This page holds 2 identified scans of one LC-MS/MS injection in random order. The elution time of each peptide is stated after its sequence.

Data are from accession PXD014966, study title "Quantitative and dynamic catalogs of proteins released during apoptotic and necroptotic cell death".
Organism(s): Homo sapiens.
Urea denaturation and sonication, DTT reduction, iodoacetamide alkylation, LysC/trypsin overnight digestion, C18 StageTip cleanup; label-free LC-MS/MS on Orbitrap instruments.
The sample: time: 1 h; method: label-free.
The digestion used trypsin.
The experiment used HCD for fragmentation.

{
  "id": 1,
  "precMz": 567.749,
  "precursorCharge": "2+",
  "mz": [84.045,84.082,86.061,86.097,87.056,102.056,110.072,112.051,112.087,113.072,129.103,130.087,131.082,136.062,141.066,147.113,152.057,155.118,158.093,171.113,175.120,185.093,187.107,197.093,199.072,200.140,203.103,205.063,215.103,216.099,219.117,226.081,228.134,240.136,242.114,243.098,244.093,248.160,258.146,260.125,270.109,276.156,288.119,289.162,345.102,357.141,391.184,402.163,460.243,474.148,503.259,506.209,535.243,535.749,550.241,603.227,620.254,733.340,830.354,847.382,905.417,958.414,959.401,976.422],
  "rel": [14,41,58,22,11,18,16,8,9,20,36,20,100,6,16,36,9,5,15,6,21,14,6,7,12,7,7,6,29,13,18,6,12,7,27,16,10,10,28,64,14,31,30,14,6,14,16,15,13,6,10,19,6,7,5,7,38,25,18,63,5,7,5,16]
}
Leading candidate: (+57.02)-TENLNDDEK
Reliability: fairly confident
Fragment ions:
mz,ion
147.113,y1
276.156,y2
391.184,y3
506.209,y4
620.254,y5
733.340,y6
847.382,y7
976.422,y8
288.119,b2
402.163,b3
129.103,y1-H2O
130.087,y1-NH3
258.146,y2-H2O
603.227,y5-NH3
830.354,y7-NH3
958.414,y8-H2O
959.401,y8-NH3
270.109,b2-H2O
131.082,a1
260.125,a2
200.140,int NL-CO
216.099,int EN-CO
226.081,int EN-H2O
228.134,int NL
244.093,int EN
474.148,int NDDE
84.045,imm E-H2O
84.082,imm K-NH3
86.097,imm L/I
87.056,imm N
102.056,imm E
Retention time: 13.0 min

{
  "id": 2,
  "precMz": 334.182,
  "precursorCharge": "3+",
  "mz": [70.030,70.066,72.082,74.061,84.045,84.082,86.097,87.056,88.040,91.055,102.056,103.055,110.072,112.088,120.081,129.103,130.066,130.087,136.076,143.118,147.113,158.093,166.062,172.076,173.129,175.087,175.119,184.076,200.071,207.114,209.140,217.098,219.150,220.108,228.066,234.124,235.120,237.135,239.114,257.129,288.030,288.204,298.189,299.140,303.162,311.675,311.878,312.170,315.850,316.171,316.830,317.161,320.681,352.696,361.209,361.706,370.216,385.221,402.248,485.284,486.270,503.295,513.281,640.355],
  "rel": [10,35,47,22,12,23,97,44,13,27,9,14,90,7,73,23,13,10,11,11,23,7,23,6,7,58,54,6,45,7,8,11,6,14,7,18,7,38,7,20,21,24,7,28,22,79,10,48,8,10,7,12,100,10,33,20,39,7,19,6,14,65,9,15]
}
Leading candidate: NFVHTNLR
Reliability: confident
Fragment ions:
mz,ion
175.119,y1
288.204,y2
402.248,y3
503.295,y4
640.355,y5
320.681,y5++
370.216,y6++
158.093,y1-NH3
385.221,y3-NH3
485.284,y4-H2O
486.270,y4-NH3
311.675,y5-H2O++
312.170,y5-NH3++
361.209,y6-H2O++
361.706,y6-NH3++
87.056,a1
234.124,a2
209.140,int VH-CO
237.135,int VH
239.114,int HT
72.082,imm V
74.061,imm T
86.097,imm L/I
110.072,imm H
112.088,imm R-NH3
120.081,imm F
Retention time: 27.1 min